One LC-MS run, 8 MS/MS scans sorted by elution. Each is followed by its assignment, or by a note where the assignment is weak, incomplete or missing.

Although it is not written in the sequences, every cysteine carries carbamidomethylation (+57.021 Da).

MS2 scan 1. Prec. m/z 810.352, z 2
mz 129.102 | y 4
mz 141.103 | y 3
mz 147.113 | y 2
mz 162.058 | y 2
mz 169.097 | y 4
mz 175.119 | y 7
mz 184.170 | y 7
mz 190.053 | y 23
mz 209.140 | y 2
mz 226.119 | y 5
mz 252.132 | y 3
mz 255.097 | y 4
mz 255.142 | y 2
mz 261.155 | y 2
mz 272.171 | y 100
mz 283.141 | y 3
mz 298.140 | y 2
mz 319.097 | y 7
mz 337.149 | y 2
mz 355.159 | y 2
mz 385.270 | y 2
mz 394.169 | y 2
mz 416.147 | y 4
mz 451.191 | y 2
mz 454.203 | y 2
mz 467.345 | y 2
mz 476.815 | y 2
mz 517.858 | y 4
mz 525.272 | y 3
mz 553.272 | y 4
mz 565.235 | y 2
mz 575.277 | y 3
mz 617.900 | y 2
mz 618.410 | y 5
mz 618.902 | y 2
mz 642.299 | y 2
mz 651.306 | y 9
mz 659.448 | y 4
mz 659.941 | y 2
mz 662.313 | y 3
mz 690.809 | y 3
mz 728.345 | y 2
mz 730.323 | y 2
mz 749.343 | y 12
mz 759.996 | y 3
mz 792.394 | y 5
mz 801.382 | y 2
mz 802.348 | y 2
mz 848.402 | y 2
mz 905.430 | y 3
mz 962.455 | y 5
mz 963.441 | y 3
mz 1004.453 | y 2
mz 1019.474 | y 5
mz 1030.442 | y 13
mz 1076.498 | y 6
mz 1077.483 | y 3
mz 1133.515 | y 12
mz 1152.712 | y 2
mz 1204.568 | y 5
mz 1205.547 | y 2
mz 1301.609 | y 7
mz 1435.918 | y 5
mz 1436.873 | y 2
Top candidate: (+42.01)-M(+15.99)EPAGGGGGVSSSTDPR [confident]
Peak labels:
y2	272.171
b1	190.053
y13	1133.515
y7	749.343
y15^2	651.306
y15	1301.609
b2	319.097
y1	175.119
y12	1076.498
y11	1019.474
int(PAG)	226.119
y10	962.455
y14	1204.568
int(PA)	169.097
b3	416.147
b2-CH4SO	255.097
y6	662.313
y9	905.430
int(PAGG)	283.141
y5	575.277
int(PA-CO)	141.103
int(EPA)	298.140
y8	848.402
y2-NH3	255.142
int(EPAG)	355.159
a1	162.058
y15-H2O^2	642.299

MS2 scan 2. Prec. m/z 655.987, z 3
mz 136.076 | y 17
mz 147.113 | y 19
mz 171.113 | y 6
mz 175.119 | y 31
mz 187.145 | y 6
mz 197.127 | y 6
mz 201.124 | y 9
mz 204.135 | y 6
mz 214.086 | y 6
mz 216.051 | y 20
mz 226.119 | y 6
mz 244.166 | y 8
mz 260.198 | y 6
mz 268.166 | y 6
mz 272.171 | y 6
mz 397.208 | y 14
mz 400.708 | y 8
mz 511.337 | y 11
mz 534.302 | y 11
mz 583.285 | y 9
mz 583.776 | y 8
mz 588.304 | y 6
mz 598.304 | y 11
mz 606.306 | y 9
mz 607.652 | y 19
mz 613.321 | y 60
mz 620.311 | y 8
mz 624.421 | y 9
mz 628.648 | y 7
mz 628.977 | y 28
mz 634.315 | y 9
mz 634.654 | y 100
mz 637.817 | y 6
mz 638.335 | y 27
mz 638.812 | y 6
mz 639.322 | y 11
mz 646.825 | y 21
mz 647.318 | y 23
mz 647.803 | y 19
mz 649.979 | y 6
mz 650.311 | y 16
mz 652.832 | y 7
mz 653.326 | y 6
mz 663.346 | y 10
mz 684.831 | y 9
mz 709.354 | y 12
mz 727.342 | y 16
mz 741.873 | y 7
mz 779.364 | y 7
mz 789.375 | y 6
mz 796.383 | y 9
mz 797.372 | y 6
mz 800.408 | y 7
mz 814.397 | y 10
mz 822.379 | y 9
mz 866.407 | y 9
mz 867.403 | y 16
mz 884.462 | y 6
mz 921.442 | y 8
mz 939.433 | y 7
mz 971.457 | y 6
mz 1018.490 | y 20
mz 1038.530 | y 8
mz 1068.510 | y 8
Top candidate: RILQLCM(+15.99)GNHELYM(+15.99)R [fairly confident]
Peak labels:
precursor-CH4SO^3	634.654
y1	175.119
imm. Y	136.076
y5	727.342
precursor-NH3^3	650.311
b4	511.337
y4-CH4SO	534.302
y4	598.304
y5-CH4SO	663.346
b13-NH3^2	814.397
b11^2	684.831
b5	624.421
b10^2	620.311
y6-CH4SO	800.408
precursor-H2O^3	649.979

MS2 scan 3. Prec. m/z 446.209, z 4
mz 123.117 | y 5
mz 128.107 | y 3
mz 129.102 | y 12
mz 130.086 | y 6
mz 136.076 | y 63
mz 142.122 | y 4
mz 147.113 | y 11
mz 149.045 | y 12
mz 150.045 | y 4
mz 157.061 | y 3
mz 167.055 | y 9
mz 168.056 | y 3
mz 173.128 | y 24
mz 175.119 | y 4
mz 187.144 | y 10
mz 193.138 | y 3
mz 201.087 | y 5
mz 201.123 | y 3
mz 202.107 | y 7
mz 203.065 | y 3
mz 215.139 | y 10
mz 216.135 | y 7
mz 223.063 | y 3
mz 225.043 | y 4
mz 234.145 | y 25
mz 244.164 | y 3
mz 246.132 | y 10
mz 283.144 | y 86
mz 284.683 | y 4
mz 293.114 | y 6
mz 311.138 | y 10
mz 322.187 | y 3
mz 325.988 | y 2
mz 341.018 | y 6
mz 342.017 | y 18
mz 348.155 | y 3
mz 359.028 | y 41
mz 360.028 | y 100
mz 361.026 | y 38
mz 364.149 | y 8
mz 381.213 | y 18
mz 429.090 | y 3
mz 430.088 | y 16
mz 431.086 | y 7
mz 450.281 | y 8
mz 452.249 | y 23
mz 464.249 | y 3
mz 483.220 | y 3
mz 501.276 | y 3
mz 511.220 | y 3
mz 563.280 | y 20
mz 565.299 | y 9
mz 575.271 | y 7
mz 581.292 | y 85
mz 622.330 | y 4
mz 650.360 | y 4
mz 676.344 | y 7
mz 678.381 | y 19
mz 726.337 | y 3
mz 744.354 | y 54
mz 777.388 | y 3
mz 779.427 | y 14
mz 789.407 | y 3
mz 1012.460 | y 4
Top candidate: SLSDMVHSDTSGDFRK [fairly confident]
Peak labels:
a2	173.128
y1-H2O	129.102
y1	147.113
y4	565.299
y3	450.281
y10^2	575.271
y1-NH3	130.086
y9	1012.460
y5	622.330
b2	201.123

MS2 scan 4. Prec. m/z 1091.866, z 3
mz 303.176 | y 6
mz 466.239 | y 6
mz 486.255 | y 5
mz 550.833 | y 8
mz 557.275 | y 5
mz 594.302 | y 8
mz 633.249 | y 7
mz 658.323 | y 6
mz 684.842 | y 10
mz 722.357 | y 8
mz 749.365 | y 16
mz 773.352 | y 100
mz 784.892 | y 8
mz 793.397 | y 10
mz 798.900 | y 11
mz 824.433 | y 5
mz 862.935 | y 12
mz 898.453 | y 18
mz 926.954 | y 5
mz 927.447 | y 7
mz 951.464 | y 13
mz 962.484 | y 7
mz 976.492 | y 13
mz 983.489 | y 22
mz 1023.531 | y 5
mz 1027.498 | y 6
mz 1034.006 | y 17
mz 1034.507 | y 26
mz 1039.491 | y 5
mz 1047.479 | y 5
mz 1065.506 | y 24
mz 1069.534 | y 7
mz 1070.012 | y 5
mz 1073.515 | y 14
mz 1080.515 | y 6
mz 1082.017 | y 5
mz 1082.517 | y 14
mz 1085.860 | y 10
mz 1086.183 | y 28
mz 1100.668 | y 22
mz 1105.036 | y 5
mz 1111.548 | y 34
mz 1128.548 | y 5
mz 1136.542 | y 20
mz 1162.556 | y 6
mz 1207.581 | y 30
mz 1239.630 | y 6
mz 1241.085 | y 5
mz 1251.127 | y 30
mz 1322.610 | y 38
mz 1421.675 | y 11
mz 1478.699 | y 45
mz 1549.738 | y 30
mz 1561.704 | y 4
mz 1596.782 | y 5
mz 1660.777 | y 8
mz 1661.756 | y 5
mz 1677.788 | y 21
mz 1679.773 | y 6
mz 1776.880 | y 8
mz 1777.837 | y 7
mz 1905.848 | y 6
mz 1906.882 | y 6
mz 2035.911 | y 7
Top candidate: RQSGQTDPLQKEEVQAGVDAANSAAQQYQR [confident]
Peak labels:
b7	773.352
y14	1478.699
y12	1322.610
b10	1111.548
y23^2	1251.127
y11	1207.581
y15	1549.738
precursor-NH3^3	1086.183
b19^2 isotope	1034.507
y9	1065.506
b9	983.489
y16	1677.788
y10	1136.542
b16^2	898.453
b19^2	1034.006
b13^2	749.365
y20-NH3^2	1073.515
b18^2	976.492
y8	951.464
b15^2	862.935
y13	1421.675
b14^2	798.900
b12^2	684.842
y6	793.397
precursor-H2O^3	1085.860
y16-NH3	1660.777
y5	722.357
y17	1776.880
y4	594.302
b20^2	1069.534
b6	658.323
y3	466.239
b11	1239.630
y2	303.176
b5	557.275
y9-H2O	1047.479
int(KEEV)	486.255
y20^2	1082.017
b17^2	926.954
b14	1596.782
b21^2	1105.036
b24^2	1241.085

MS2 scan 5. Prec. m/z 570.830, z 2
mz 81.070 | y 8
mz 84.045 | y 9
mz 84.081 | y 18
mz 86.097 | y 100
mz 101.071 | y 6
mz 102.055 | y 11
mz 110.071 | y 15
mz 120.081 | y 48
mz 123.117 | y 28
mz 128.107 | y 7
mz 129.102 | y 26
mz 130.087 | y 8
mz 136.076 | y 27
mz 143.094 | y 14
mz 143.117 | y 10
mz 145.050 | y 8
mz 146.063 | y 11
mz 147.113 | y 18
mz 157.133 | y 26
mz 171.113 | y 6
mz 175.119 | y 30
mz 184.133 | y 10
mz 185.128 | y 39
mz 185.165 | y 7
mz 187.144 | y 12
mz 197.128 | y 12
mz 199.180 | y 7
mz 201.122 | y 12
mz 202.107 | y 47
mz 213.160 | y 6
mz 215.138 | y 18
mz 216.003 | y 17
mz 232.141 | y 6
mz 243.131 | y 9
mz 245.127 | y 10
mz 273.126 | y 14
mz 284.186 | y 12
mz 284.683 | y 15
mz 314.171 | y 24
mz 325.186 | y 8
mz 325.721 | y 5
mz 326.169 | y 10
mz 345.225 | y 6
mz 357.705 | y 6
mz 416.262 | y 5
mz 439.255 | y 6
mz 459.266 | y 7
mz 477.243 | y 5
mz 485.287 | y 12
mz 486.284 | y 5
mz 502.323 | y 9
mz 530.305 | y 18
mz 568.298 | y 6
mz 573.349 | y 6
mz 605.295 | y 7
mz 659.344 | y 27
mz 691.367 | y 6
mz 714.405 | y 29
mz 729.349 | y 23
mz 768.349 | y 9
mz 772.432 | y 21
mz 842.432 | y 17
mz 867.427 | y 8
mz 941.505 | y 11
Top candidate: LAEIPDLLEK [confident]
Peak labels:
imm. L/I	86.097
b2	185.128
y6	714.405
a2	157.133
y1-H2O	129.102
b3	314.171
imm. K-NH3	84.081
y1	147.113
imm. E	102.055
int(IPD)	326.169
y4	502.323
imm. E-H2O	84.045
y1-NH3	130.087
int(PDLLE)	568.298
int(IPDL)	439.255
y6^2	357.705
Probable second peptide in the scan: SNRLEELVLENAGLR, 3+, precursor 571.65. Ions: y1 175.119, y3 345.225, y4 416.262, y5 530.305, y6 659.344, b6 729.349, y7 772.432, b7 842.432, b8 941.505

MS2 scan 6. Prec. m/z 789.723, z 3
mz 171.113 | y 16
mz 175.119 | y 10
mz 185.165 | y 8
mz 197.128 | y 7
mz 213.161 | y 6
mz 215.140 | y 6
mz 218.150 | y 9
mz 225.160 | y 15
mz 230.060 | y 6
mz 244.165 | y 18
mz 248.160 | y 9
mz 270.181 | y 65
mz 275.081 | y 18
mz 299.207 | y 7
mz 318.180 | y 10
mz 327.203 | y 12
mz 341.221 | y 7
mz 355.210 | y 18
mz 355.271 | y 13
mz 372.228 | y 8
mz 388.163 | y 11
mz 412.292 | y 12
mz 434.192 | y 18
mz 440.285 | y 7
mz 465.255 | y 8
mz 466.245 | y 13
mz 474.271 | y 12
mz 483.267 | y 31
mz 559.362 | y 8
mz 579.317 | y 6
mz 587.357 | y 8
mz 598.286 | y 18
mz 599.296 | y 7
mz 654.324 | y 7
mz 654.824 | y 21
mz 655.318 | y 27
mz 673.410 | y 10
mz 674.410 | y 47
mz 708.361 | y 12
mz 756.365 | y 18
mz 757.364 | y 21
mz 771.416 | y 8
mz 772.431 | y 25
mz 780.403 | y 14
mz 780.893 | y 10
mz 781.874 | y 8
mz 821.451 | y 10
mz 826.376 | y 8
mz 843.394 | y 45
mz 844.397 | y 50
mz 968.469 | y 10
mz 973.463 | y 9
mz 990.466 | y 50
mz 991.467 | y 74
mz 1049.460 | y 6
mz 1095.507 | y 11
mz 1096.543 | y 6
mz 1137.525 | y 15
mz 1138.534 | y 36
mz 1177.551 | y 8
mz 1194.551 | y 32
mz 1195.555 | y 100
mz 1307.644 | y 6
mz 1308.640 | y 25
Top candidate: CNLAGKPVVCATQM(+15.99)LESMITK [fairly confident]
Peak labels:
b2	275.081
y4-H2O	474.271
y6	708.361
b3	388.163
y8	968.469
y7	821.451
y2	248.160
y10^2	599.296
y5	579.317
y9	1096.543
Probable second peptide in the scan: LGVLGFFSTGDQHAK, 2+, precursor 788.91. Ions: b2 171.113, y2 218.150, b3 270.181, y3 355.210, b5 440.285, y4 483.267, b6 587.357, y6 655.318, y7 756.365, y8 843.394, y9 990.466, y10 1137.525, y11 1194.551, y12 1307.644

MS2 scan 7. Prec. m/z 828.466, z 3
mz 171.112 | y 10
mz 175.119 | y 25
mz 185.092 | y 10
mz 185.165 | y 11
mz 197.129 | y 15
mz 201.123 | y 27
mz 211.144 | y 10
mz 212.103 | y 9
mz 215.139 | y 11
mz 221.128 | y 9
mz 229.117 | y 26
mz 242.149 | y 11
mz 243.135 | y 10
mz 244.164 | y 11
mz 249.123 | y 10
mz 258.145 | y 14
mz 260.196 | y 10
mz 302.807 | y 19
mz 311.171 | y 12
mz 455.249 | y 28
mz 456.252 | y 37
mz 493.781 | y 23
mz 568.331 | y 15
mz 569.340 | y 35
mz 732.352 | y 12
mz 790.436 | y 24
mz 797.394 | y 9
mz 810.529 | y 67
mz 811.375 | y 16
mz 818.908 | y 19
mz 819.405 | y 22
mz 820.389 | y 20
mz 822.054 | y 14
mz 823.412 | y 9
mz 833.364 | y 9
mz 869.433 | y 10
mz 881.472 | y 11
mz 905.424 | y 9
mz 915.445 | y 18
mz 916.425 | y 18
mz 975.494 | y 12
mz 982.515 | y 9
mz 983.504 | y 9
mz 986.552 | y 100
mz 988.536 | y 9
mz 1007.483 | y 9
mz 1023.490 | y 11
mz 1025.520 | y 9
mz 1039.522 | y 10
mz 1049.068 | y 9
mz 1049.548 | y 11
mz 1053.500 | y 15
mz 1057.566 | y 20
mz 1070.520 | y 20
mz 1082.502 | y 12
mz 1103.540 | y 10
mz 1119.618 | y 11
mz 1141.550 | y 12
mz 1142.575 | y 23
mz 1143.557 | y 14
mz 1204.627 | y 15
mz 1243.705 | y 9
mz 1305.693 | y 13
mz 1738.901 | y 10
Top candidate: VETGVLKPGM(+15.99)VVTVAPVNVTTEVK [tentative]
Peak labels:
y9	986.552
a2	201.123
b2	229.117
y7	790.436
y9^2	493.781
b22^2	1119.618

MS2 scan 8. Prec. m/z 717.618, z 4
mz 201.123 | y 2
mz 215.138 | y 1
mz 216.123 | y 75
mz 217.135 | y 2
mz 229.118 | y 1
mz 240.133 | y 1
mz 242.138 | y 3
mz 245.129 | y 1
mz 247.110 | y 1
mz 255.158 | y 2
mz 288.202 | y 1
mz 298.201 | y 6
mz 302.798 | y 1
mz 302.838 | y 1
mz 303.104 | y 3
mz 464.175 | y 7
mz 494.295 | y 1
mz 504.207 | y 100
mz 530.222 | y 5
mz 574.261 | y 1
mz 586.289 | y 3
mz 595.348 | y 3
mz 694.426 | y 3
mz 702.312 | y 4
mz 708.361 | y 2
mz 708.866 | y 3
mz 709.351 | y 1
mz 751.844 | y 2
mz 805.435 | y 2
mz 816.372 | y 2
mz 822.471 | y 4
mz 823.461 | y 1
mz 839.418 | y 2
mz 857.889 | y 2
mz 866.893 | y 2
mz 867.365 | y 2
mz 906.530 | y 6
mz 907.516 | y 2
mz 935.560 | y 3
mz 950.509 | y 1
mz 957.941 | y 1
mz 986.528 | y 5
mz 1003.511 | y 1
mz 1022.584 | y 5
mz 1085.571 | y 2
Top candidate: EKEDKGQESVGSEVETLSIQVTSLFK [fairly confident]
Peak labels:
y9	1022.584
y7	822.471
b13^2	702.312
y5	595.348
y8	935.560
y6	694.426
b16-H2O^2	857.889
b15^2	816.372
b14^2	751.844
y7-NH3	805.435
b16^2	866.893
y4	494.295
b18-H2O^2	957.941
b2-H2O	240.133

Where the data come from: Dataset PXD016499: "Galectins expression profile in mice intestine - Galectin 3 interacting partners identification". Organism of origin: Mus musculus. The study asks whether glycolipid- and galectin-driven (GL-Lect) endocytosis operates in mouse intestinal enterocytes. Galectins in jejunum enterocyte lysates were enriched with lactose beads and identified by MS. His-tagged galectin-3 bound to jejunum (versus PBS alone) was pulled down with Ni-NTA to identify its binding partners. Conditions of this sample: strain: C57BL/6; material: jejunum enterocytes. Proteins were cut into peptides with trypsin. Precursor fragmentation: HCD.